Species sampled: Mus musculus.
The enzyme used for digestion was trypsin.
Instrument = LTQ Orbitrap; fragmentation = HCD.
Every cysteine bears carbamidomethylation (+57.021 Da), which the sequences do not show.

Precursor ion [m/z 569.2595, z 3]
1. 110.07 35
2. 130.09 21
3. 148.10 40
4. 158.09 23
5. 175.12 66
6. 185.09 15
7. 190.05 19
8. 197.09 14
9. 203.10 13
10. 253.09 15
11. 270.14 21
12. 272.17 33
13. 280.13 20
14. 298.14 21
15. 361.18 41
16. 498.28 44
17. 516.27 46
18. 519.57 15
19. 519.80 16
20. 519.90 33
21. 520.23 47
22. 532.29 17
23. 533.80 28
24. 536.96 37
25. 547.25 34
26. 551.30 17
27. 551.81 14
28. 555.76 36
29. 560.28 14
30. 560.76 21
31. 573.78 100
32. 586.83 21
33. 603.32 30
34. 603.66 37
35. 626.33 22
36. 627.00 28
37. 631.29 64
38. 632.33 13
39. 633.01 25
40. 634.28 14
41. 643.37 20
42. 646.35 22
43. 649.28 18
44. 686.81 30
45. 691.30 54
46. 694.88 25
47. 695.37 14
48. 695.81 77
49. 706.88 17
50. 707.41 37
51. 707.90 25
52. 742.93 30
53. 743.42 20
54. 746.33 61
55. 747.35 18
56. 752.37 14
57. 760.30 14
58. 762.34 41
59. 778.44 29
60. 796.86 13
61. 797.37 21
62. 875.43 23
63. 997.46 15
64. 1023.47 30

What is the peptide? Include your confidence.
1. [Acetyl]-ATTEDDRLAGSGEGER 0.99

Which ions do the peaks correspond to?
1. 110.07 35 none
2. 130.09 21 none
3. 148.10 40 none
4. 158.09 23 y(1)-NH3
5. 175.12 66 y(1)
6. 185.09 15 TT-H2O internal
7. 190.05 19 none
8. 197.09 14 b(2)-H2O
9. 203.10 13 TT internal
10. 253.09 15 none
11. 270.14 21 none
12. 272.17 33 none
13. 280.13 20 none
14. 298.14 21 b(3)-H2O
15. 361.18 41 y(3)
16. 498.28 44 none
17. 516.27 46 y(10)^2
18. 519.57 15 none
19. 519.80 16 none
20. 519.90 33 none
21. 520.23 47 none
22. 532.29 17 none
23. 533.80 28 none
24. 536.96 37 none
25. 547.25 34 y(5)
26. 551.30 17 none
27. 551.81 14 none
28. 555.76 36 none
29. 560.28 14 none
30. 560.76 21 none
31. 573.78 100 y(11)^2
32. 586.83 21 none
33. 603.32 30 none
34. 603.66 37 none
35. 626.33 22 none
36. 627.00 28 none
37. 631.29 64 y(12)^2
38. 632.33 13 none
39. 633.01 25 none
40. 634.28 14 y(6)
41. 643.37 20 none
42. 646.35 22 none
43. 649.28 18 none
44. 686.81 30 y(13)-H2O^2
45. 691.30 54 y(7)
46. 694.88 25 none
47. 695.37 14 none
48. 695.81 77 y(13)^2
49. 706.88 17 none
50. 707.41 37 none
51. 707.90 25 none
52. 742.93 30 none
53. 743.42 20 none
54. 746.33 61 y(14)^2
55. 747.35 18 none
56. 752.37 14 none
57. 760.30 14 none
58. 762.34 41 y(8)
59. 778.44 29 none
60. 796.86 13 y(15)^2
61. 797.37 21 none
62. 875.43 23 y(9)
63. 997.46 15 b(9)-H2O
64. 1023.47 30 none

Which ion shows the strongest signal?
m/z 573.78 is due to y(11)^2, that is, the last 11 residues (DRLAGSGEGER), charge 2+.